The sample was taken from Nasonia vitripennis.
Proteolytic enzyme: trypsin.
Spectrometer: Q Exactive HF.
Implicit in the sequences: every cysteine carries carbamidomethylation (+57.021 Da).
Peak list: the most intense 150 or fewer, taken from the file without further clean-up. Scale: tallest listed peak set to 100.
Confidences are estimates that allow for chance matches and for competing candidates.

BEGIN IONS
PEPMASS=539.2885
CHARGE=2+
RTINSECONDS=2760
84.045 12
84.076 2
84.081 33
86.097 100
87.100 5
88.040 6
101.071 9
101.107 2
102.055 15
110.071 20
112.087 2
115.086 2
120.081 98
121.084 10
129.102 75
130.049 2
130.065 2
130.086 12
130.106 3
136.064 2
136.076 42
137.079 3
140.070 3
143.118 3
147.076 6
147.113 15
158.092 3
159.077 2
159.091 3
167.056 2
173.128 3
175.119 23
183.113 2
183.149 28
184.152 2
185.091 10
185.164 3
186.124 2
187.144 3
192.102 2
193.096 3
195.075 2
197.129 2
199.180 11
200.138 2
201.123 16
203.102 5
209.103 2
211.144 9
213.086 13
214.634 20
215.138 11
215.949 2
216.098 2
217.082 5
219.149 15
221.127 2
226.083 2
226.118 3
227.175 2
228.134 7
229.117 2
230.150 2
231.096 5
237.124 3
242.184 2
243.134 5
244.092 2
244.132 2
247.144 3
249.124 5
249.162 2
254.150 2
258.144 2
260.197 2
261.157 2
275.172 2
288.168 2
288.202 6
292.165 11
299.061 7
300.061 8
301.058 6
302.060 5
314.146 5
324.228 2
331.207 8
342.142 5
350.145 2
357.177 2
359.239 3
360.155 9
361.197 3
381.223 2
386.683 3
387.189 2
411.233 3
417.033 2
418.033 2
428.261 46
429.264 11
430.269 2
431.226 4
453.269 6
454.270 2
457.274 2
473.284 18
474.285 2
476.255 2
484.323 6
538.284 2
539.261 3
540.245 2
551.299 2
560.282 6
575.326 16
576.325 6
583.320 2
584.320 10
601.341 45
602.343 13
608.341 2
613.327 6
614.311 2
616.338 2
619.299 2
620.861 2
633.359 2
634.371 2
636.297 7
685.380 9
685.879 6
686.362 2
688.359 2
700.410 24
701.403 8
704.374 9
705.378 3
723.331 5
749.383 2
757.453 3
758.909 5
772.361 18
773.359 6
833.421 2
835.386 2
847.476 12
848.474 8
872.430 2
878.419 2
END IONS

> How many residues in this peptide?
Number of residues: 9.

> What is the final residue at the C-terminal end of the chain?
Arginine (R)

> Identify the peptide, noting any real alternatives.
ETFVQNALR
Confidence: 0.99
Alternatives: none

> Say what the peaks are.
{"84.045": "immonium E-H2O", "86.097": "immonium L/I", "87.100": "immonium L/I 13C", "101.071": "immonium Q", "102.055": "a1", "112.087": "immonium R-NH3", "120.081": "immonium F", "121.084": "immonium F 13C", "158.092": "y1-NH3", "175.119": "y1", "203.102": "a2", "213.086": "b2-H2O", "231.096": "b2", "288.202": "y2", "314.146": "int. QNA", "359.239": "y3", "360.155": "b3-H2O", "473.284": "y4", "474.285": "y4 13C", "584.320": "y5-NH3", "601.341": "y5", "602.343": "y5 13C", "700.410": "y6", "772.361": "b7-H2O", "773.359": "b7-H2O 13C", "847.476": "y7", "848.474": "y7 13C"}

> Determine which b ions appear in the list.
b2.

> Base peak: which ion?
mz=86.097; ion=immonium L/I; description=the immonium ion of leucine or isoleucine

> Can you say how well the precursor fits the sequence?
Computed m/z 539.2880, giving +0.9 ppm error.

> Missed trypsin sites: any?
The peptide contains none.